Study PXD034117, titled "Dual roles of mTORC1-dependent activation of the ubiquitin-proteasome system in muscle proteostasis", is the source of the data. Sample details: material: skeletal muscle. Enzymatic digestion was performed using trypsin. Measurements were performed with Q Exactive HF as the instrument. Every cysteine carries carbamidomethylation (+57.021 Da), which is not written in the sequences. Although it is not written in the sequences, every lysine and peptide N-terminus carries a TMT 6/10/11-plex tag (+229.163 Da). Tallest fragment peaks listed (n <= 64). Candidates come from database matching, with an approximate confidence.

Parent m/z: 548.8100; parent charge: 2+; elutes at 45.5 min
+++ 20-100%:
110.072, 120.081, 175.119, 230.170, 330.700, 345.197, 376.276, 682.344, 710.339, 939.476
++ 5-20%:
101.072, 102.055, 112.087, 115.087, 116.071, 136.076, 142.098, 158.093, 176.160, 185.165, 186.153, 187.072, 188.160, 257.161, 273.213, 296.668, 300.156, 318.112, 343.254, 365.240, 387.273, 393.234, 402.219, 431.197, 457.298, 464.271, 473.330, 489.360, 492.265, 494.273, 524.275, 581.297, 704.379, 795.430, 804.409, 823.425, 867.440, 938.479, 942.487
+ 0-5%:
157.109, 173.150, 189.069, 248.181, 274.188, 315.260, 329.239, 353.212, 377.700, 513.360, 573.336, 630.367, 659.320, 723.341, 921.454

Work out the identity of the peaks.
- 175.12: y1
- 274.19: y2
- 387.27: y3
- 573.34: y5
- 704.38: y6
- 393.23: b1
- 524.28: b2
- 581.30: b3
- 710.34: b4
- 823.43: b5
- 157.11: y1-H2O
- 158.09: y1-NH3
- 257.16: y2-NH3
- 365.24: a1
- 682.34: a4
- 795.43: a5
- 300.16: internal-GEL
- 318.11: internal-MGE
- 431.20: internal-MGEL
- 102.06: imm(E)
- 112.09: imm(R-NH3)
- 136.08: imm(Y)
- 230.17: cleaved tag

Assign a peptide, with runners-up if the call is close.
YMGELVR
Match probability: 0.90
Competing matches: -

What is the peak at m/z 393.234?
The identity of the m/z 393.234 peak is b1: the first residue (Y), charge 1+.